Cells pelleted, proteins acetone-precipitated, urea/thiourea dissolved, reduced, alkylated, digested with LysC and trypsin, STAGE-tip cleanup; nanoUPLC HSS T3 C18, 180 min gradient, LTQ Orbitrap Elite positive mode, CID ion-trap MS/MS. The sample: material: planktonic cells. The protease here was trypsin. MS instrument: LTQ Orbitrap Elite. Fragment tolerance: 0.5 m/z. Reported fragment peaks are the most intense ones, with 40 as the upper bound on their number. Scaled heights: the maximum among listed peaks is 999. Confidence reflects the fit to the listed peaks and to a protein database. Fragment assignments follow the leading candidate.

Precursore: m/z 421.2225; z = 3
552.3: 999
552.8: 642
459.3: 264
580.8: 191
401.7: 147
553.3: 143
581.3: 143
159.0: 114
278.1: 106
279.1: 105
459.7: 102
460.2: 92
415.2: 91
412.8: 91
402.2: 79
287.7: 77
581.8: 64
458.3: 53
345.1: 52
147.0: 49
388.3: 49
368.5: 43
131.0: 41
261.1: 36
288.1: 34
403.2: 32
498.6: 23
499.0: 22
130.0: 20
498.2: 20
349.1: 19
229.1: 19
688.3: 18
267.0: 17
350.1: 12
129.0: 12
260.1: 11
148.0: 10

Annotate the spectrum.
y9++	552.3
y8++	459.3
y10++	580.8
y7++	401.7
b5-H2O++	278.1
prec-H2O+++	415.2
y5++	287.7
y1+	147.0
a2+	131.0
y1-NH3+	130.0
b6+	688.3

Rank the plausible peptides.
TGWDLDTLRGK
Confidence in the match: near certain, 99%

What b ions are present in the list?
b6.